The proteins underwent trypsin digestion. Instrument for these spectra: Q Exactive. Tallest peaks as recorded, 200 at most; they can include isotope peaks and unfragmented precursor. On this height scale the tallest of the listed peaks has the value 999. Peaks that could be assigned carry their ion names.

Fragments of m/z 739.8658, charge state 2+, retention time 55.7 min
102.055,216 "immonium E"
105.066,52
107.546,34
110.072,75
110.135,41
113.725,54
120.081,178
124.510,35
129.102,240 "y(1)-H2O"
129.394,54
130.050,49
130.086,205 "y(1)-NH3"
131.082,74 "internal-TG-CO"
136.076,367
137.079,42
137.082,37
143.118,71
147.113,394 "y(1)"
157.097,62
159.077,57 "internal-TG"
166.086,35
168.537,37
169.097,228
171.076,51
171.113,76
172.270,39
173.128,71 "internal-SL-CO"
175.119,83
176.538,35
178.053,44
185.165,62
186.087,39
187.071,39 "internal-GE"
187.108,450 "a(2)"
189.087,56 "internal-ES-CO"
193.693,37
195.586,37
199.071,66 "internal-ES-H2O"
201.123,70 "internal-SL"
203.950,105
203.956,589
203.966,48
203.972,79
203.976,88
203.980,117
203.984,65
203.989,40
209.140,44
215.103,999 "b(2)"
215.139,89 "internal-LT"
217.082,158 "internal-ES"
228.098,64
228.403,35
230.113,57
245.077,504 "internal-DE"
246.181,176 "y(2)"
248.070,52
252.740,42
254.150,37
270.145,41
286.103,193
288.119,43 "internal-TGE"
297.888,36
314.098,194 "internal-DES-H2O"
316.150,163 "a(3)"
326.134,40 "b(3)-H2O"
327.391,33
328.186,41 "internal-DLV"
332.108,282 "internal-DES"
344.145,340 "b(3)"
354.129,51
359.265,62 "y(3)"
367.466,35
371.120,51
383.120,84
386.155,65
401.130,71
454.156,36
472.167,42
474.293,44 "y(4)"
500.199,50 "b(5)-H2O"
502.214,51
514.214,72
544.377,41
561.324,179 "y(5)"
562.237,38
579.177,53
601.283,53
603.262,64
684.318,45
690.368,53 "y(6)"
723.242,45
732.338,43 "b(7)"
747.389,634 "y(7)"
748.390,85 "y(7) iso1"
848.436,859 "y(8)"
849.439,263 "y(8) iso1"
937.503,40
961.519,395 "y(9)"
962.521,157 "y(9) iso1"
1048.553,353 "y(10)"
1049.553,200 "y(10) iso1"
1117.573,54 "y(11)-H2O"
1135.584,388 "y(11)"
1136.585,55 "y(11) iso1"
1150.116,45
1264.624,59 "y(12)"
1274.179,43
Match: VDESSLTGESDLVK [99%]
Formula: C61H103N15O27
Error: +1.5 ppm
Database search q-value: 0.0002
Precursor neutral mass: 1477.717 Da
Stretches of unproven order: V1-D2